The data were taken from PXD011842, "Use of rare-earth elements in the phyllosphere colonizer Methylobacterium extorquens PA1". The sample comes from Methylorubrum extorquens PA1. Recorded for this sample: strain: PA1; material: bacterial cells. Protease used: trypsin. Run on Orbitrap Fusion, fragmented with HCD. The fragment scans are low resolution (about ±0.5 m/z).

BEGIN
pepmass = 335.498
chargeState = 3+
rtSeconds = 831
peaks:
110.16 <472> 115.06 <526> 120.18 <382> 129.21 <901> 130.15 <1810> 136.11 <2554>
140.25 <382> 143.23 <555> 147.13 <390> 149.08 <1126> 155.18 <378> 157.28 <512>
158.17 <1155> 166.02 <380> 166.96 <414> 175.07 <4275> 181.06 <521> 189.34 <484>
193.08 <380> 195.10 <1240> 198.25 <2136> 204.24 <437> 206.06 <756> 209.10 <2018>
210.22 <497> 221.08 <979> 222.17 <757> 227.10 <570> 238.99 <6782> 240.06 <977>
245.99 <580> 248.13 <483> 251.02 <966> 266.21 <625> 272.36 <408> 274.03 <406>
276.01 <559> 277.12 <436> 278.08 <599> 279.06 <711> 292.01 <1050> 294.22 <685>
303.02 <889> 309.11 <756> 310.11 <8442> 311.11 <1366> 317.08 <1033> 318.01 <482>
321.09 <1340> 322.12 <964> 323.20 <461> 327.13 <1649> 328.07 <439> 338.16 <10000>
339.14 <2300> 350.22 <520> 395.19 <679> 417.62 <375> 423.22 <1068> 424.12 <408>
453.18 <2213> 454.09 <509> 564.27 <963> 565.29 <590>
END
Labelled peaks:
136.11: imm(Y)
175.07: y1
221.08: b2-H2O
238.99: b2
310.11: b3
321.09: y2-NH3
338.16: y2
423.22: b4
424.12: b4 iso1
453.18: y3
454.09: y3 iso1
Best match: THAIEDYR (prob. 98%)
Formula: C43H65N13O15; Calculated monoisotopic mass: 1003.4723 Da; Organism: Methylorubrum extorquens; Observed mass: 1003.472 Da; Stretches of unproven order: T1-H2